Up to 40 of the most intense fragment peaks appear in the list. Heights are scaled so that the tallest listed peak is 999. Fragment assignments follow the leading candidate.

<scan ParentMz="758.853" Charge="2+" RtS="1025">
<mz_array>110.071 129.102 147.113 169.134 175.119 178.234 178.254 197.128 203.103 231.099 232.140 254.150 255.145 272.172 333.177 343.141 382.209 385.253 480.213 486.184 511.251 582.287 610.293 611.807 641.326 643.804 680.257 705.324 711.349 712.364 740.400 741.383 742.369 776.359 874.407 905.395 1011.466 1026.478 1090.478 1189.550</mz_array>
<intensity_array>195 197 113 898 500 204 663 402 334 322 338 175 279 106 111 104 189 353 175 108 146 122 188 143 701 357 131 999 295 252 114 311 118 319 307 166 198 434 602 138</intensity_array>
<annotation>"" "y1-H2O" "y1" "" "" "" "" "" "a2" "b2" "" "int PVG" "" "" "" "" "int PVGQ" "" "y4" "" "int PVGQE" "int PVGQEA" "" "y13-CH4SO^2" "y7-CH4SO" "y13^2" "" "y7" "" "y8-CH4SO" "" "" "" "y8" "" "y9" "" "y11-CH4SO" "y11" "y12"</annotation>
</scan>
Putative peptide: TEPVGQEAPGAGM[+15.9949]EK - 0.99
Cleavages seen: 8 of 14
Source protein: chorismate mutase (Moth_1343, Q2RIT3)
Measured neutral mass: 1515.691 Da
Stretches of unproven order: T1-E2, G5-Q6, P9-A11, G12-E14

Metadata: This sample is of Moorella thermoacetica ATCC 39073 origin. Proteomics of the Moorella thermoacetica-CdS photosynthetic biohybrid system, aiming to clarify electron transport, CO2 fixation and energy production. Sample conditions: strain: ATCC 39073. Digest: trypsin. For these measurements the instrument was Orbitrap Fusion Lumos and fragmentation was done by HCD.